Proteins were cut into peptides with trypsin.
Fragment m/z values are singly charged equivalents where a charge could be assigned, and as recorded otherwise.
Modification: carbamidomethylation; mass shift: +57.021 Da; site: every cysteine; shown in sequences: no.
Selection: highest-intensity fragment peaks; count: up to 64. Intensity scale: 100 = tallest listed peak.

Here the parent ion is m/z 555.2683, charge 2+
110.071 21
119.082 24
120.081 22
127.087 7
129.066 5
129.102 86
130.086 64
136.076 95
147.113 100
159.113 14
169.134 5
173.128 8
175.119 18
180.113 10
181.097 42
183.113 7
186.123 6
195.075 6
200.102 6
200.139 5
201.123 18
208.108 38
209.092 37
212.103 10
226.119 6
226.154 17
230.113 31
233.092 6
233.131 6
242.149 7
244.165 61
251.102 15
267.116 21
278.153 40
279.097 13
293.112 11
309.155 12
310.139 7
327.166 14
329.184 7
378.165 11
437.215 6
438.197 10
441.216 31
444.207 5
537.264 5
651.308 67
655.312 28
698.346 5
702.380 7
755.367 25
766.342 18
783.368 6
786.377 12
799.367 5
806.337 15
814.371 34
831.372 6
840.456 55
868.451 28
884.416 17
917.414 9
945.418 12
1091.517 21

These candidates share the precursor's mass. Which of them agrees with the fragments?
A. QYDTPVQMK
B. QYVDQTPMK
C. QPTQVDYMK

It's C: QPTQVDYMK.

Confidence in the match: 99%
Fragment ions: y(1) +K = 147.113, y(2) +M = 278.153, y(3) +Y = 441.216, y(5) +VD = 655.312, y(6) +Q = 783.368, y(7) +T = 884.416, b(2) +QP = 226.119, b(3) +T = 327.166, y(1)-H2O = 129.102, y(1)-NH3 = 130.086, y(6)-NH3 = 766.342, b(2)-H2O = 208.108, b(2)-NH3 = 209.092, b(3)-H2O = 309.155, b(3)-NH3 = 310.139, b(4)-H2O = 437.215, b(4)-NH3 = 438.197, b(5)-NH3 = 537.264, b(6)-H2O = 651.308, b(7)-H2O = 814.371, b(8)-H2O = 945.418, int. TQ-H2O = 212.103, int. TQ = 230.113, int. DY-CO = 251.102, int. DY = 279.097, int. TQV = 329.184, int. VDY = 378.165, int. TQVD = 444.207, imm. Y = 136.076